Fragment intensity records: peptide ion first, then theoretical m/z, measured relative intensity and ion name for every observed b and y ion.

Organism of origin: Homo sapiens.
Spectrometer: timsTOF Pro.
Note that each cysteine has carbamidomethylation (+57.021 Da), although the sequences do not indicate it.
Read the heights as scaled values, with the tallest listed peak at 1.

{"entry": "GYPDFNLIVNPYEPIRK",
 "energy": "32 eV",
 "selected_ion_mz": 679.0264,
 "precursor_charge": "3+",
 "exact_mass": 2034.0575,
 "peak_mz": [451.7584,508.7798,513.3508,558.3140,580.2402,642.3933,801.9537,805.4567,807.3672,902.5094,907.9936,920.4512,1016.5524,1115.6207,1228.7048],
 "intensity": [0.66,0.63,0.37,0.74,0.91,0.50,0.62,0.47,0.67,0.50,1.00,0.50,0.40,0.91,0.30],
 "assignment": ["y7^2","y8^2","y4","y9^2","b5","y5","y13^2","y6","b7","y7","y15^2","b8","y8","y9","y10"]}

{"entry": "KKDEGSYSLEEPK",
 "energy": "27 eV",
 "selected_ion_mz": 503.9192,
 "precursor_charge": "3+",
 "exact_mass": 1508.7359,
 "peak_mz": [244.1656,323.1638,372.2242,404.6954,448.2114,502.2508,558.2882,615.3348,645.3203,682.3224,702.3668,808.3835,865.4302,895.4156,1008.4996],
 "intensity": [0.25,0.54,0.41,0.65,0.54,0.24,0.31,1.00,0.64,0.46,0.82,0.36,0.31,0.17,0.32],
 "assignment": ["y2","b6^2","b3","b7^2","b8^2","y4","b5","y5","b6","b12^2","y6","b7","y7","b8","b9"]}

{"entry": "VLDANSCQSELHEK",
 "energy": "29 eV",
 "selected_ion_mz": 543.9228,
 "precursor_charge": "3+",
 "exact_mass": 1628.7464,
 "peak_mz": [276.1554,328.1867,526.2984,651.7908,742.3730,870.4316,1030.4623,1117.4943,1217.5466,1231.5372],
 "intensity": [1.00,0.57,0.68,0.76,0.69,0.65,0.20,0.45,0.29,0.21],
 "assignment": ["y2","b3","y4","y11^2","y6","y7","y8","y9","b11","y10"]}

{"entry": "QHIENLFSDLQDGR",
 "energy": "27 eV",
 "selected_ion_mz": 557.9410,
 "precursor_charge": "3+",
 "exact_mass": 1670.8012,
 "peak_mz": [347.1674,368.1928,379.2088,508.2514,588.3100,622.2944,703.3369,735.3784,790.3690,937.4374],
 "intensity": [0.72,0.70,1.00,0.76,0.72,0.67,0.81,0.53,0.93,0.38],
 "assignment": ["y3","b6^2","b3","b4","y5","b5","y6","b6","y7","y8"]}

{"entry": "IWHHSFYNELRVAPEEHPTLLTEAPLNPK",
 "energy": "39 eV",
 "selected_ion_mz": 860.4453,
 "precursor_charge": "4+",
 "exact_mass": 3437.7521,
 "peak_mz": [244.1656,568.3453,574.2885,607.7725,869.4727,893.4727,971.4523,978.5255,1085.4951],
 "intensity": [0.85,0.87,1.00,0.83,0.74,0.56,0.83,0.86,0.38],
 "assignment": ["y2","y5","b4","b9^2","y8","y16^2","b7","y18^2","b8"]}

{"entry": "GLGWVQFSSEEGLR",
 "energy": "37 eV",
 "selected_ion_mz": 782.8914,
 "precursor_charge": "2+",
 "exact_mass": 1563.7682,
 "peak_mz": [228.1343,345.2245,414.2136,474.2671,513.2820,603.3097,641.3406,690.3417,777.3737,788.4090,924.4421,962.4730,1052.5007,1151.5691,1394.6699],
 "intensity": [0.12,0.10,0.14,0.10,0.36,0.51,0.16,0.32,0.67,0.21,1.00,0.11,0.80,0.19,0.20],
 "assignment": ["b3","y3","b4","y4","b5","y5","b6","y6","y7","b7","y8","b9","y9","y10","y12"]}

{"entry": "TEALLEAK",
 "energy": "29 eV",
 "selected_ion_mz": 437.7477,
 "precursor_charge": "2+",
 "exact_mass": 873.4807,
 "peak_mz": [231.0975,528.3028,644.3978,657.3454,773.4404],
 "intensity": [0.24,1.00,0.35,0.52,0.81],
 "assignment": ["b2","b5","y6","b6","y7"]}

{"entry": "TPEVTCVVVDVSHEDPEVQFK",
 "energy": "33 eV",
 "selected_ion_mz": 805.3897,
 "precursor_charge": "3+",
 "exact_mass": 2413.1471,
 "peak_mz": [328.1503,422.2398,427.2187,521.3082,528.2664,564.7697,657.8199,688.2971,712.3480,715.3333,747.4036,764.8676,787.3655,814.4017,834.3827,862.4305,886.4339,943.9513,985.5023,991.4731,994.4751,1044.0093,1060.9939,1100.5293,1108.5306,1157.0570,1286.6296,1429.6594,1528.7278],
 "intensity": [0.68,0.58,0.29,0.47,0.69,1.00,0.53,0.32,0.44,0.39,0.50,0.47,0.54,0.54,0.57,0.36,0.55,0.64,0.18,0.82,0.69,0.70,0.71,0.41,0.39,0.05,0.23,0.27,0.13],
 "assignment": ["b3","y3","b4","y4","b5","y9^2","y11^2","b6","b13^2","y12^2","y6","y13^2","b7","y14^2","b15^2","y7","b8","y16^2","b9","y8","y17^2","y18^2","b19^2","b10","y19^2","y20^2","b12","y12","y13"]}

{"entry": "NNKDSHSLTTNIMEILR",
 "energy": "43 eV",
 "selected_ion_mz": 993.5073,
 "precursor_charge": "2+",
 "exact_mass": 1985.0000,
 "peak_mz": [472.2150,661.3702,696.3060,783.3380,896.4221,997.4697,1090.5925,1290.7086,1585.7275],
 "intensity": [0.36,0.34,0.37,0.33,0.52,0.45,0.26,0.27,1.00],
 "assignment": ["b4","y5","b6","b7","b8","b9","y9","y11","b14"]}